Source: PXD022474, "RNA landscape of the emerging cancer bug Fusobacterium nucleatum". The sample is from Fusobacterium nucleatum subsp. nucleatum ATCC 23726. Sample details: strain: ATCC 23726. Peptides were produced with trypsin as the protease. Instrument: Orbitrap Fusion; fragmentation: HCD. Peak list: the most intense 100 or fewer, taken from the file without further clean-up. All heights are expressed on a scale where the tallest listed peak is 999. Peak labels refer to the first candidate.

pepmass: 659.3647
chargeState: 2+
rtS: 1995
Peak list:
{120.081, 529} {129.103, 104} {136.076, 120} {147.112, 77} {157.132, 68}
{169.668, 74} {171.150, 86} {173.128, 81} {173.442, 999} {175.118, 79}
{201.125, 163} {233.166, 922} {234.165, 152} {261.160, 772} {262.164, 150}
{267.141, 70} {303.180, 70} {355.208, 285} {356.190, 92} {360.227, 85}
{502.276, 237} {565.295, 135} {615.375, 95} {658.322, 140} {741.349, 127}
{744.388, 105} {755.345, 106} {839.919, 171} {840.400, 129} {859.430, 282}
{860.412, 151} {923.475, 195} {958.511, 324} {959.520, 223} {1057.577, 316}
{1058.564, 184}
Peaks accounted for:
147.112: y(1)+
355.208: y(3)+
502.276: y(4)+
859.430: y(7)+
1057.577: y(9)+
261.160: b(2)+
360.227: b(3)+
129.103: y(1)-H2O+
201.125: y(2)-NH3+
233.166: a(2)+
120.081: imm F
262.164: b(2)+ isotope
Possible peptides:
1. FLVVDEIFHAK: confident
Calculated monoisotopic mass: 1316.7129 Da | Error: +1.5 ppm | Explained intensity: 50% | Bonds covered: 6 of 10 | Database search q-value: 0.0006 | Taxon: Fusobacterium nucleatum | Precursor neutral mass: 1316.715 Da